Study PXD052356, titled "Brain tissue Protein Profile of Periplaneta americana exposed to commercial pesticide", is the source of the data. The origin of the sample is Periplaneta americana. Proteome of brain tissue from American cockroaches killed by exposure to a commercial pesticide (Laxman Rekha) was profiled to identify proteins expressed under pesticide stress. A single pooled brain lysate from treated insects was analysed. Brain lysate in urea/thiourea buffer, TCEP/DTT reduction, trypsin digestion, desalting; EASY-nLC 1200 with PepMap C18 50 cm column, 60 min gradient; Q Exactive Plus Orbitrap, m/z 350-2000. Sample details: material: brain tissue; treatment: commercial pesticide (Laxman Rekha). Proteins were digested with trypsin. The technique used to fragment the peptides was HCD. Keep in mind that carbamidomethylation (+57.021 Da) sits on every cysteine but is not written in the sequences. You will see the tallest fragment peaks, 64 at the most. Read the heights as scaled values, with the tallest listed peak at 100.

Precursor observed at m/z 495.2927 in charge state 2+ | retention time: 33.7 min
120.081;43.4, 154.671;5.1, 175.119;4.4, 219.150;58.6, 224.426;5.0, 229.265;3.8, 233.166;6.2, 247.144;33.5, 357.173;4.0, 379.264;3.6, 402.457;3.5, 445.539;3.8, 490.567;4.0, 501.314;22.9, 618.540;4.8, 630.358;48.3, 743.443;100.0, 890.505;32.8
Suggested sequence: VFIQLVDR (prob. 80%)
Neutral mass: 988.571 Da
Peak labels:
120.081;43.4 [immonium F], 154.671;5.1 [unassigned], 175.119;4.4 [y1], 219.150;58.6 [a2], 224.426;5.0 [unassigned], 229.265;3.8 [unassigned], 233.166;6.2 [unassigned], 247.144;33.5 [b2], 357.173;4.0 [unassigned], 379.264;3.6 [unassigned], 402.457;3.5 [unassigned], 445.539;3.8 [unassigned], 490.567;4.0 [unassigned], 501.314;22.9 [unassigned], 618.540;4.8 [unassigned], 630.358;48.3 [y5], 743.443;100.0 [y6], 890.505;32.8 [y7]